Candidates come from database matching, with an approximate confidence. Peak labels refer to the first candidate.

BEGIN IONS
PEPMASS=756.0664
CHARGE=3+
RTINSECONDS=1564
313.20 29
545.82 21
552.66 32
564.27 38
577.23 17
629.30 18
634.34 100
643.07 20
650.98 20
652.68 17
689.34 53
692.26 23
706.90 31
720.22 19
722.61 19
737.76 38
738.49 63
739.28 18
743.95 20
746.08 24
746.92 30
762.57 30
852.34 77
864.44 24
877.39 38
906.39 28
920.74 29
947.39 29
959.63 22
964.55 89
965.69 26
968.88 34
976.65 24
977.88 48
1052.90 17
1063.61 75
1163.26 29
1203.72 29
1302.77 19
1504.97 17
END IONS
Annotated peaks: 577.23 is y6; 634.34 is y7; 762.57 is y8; 877.39 is y9; 964.55 is y10; 1063.61 is y11; 852.34 is y17 2+; 920.74 is y18 2+; 977.88 is y20 2+; 313.20 is b3; 976.65 is b10; 552.66 is b11 2+; 1203.72 is b12; 1302.77 is b13; 1504.97 is b15; 947.39 is y10-NH3; 959.63 is b10-NH3; 643.07 is b13-H2O 2+; 743.95 is b15-H2O 2+; 564.27 is b6 or b17 3+; 965.69 is y10 iso1
Proposed peptides:
- LAQGGHGIEIQVVSDKGSSQGAK (prob. 99%)
Modified residues: none; Formula: C95H160N30O34; Mass error: +2.7 ppm; Bond coverage: 11 of 22; Observed mass: 2265.177 Da

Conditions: Biological source: Cutibacterium granulosum DSM 20700. Digestion enzyme: trypsin. MS/MS on Orbitrap Fusion Lumos, fragmentation by CID. The fragment scans are low resolution (about ±0.5 m/z).